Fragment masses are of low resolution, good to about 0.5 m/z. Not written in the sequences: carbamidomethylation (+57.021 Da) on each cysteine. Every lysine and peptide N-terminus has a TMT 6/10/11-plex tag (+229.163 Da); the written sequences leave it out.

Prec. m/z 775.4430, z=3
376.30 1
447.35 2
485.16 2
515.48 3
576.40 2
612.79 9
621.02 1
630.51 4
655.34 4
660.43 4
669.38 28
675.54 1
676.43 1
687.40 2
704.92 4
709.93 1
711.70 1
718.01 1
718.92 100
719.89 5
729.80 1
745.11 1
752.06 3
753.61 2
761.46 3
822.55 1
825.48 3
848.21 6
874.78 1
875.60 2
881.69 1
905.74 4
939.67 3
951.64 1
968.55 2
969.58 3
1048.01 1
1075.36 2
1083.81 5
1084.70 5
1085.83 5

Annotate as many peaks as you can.
- y7++, 655.34
- y10++ +LCL, 848.21
- y11++ +D, 905.74
- b3 +GID, 515.48
- b4 +D, 630.51
- b9++, 752.06
- b10++ +F, 825.48
- b12++ +VE, 939.67

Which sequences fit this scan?
- GIDDLCLKEFVEAK	99%

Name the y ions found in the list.
y7, y10 and y11.

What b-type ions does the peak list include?
b3, b4, b9, b10 and b12.

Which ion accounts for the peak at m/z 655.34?
The peak at m/z 655.34 belongs to y7++, i.e. the last 7 residues (KEFVEAK), charge 2+.